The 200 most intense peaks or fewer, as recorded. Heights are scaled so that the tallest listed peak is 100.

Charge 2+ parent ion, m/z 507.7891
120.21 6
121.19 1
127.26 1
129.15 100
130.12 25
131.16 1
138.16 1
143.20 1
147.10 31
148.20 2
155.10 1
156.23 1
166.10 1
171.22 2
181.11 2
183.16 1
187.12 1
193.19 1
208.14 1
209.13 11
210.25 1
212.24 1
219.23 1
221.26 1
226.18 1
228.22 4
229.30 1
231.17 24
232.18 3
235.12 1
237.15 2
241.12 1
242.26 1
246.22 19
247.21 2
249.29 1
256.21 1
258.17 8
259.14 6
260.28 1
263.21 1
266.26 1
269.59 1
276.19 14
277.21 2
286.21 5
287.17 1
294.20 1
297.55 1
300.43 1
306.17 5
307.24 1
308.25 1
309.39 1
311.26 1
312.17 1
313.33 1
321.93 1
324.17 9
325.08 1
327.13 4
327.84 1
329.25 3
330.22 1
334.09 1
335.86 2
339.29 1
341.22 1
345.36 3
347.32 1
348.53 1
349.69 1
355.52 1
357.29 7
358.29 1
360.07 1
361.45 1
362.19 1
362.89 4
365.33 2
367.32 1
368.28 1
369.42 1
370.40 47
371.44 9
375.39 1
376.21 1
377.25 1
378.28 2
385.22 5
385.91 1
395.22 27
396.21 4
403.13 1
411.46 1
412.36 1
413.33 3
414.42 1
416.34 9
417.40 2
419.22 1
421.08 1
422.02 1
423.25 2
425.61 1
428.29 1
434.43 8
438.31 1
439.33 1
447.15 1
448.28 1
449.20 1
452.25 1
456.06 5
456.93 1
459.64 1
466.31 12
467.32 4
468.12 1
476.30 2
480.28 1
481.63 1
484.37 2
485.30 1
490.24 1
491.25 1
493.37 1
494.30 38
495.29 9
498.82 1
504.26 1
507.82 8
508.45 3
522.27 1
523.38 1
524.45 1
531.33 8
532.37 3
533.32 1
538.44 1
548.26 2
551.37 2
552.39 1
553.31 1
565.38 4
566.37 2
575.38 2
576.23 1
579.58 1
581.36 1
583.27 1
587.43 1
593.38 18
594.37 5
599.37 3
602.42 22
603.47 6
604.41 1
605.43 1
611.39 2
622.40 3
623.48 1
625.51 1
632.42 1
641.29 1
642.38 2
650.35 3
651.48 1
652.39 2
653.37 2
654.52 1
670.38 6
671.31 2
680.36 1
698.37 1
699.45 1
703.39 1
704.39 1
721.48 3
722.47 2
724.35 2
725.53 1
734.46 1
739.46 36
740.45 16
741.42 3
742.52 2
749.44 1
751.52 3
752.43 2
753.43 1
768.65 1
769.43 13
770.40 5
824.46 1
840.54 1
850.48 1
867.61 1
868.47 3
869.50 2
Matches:
  FKHADAVVK 99%
Modifications: none
Chemical formula: C47H75N13O12
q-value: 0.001
Peak assignments: 129.15: y1-H2O, 370.40: y7²⁺, 739.46: y7, 147.10: y1, 395.22: b3-H2O, 602.42: y6, 246.22: y2, 740.45: y7+i, 276.19: b2, 769.43: b7, 466.31: b4-H2O, 209.13: y4²⁺, 416.34: y4, 531.33: y5, 258.17: b2-H2O, 670.38: b6, 603.47: y6+i, 770.40: b7+i, 385.22: a3, 228.22: y2-H2O, 721.48: y7-H2O, 413.33: b3, 345.36: y3, 532.37: y5+i, 751.52: b7-H2O, 868.47: b8, 599.37: b5, 653.37: b6-NH3, 417.40: y4+i, 671.31: b6+i, 484.37: b4, 869.50: b8+i, 414.42: b3+i, 654.52: b6-NH3+i

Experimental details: The proteins had been digested by trypsin. Fragment spectra were generated by HCD and measured on Orbitrap Fusion. MS2 resolution: low (0.5 m/z tolerance).